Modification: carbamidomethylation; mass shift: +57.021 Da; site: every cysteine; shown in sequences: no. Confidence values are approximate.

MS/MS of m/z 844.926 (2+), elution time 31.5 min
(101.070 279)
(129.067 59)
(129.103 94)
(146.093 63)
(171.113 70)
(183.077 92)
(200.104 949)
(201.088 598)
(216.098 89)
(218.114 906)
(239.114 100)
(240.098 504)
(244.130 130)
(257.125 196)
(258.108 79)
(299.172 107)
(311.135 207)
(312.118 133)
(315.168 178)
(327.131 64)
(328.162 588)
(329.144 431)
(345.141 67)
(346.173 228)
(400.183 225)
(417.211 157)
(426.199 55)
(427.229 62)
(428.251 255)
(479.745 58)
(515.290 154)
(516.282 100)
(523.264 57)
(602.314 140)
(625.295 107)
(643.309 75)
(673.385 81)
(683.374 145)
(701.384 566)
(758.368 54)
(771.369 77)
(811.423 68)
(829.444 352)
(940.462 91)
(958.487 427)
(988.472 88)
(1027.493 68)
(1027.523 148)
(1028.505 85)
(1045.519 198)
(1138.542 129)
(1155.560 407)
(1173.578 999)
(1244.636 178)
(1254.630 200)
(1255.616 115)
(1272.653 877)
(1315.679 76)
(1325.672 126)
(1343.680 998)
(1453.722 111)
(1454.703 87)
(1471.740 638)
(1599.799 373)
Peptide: KDALSSVQESQVAQQA
P(correct): 99%
Modified residues: none
Elemental formula: C69H117N21O28
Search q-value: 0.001
Source protein: Apolipoprotein C-III (APOC3, P02656)
Observed mass: 1687.837 Da
Fragment ions: y2 218.11 | y3 346.17 | y4 417.21 | y5 516.28 | y9 988.47 | b2 244.13 | b3 315.17 | b4 428.25 | b6 602.31 | b7 701.38 | b8 829.44 | b9 958.49 | b9^2 479.75 | b10 1045.52 | b10^2 523.26 | b11 1173.58 | b12 1272.65 | b13 1343.68 | b14 1471.74 | b15 1599.80 | y2-H2O 200.10 | y2-NH3 201.09 | y3-H2O 328.16 | y3-NH3 329.14 | y4-NH3 400.18 | b7-H2O 683.37 | b11-H2O 1155.56 | b12-H2O 1254.63 | b12-NH3 1255.62 | b13-H2O 1325.67 | b14-H2O 1453.72 | b14-NH3 1454.70 | int(VA) 171.11 | int(SQ) 216.10 | int(QE-H2O) 240.10 | int(QQ) 257.13 | int(QE) 258.11 | int(QVA) 299.17 | int(QES-H2O) 327.13 | int(QES) 345.14 | int(QVAQ) 427.23 | Imm-Q 101.07

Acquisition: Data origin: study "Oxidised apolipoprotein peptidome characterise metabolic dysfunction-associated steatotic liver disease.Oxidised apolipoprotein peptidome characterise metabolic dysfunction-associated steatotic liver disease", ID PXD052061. Biological source: Homo sapiens. Recorded for this sample: material: serum. The peptides were measured without protease digestion. The spectra were recorded on Q Exactive.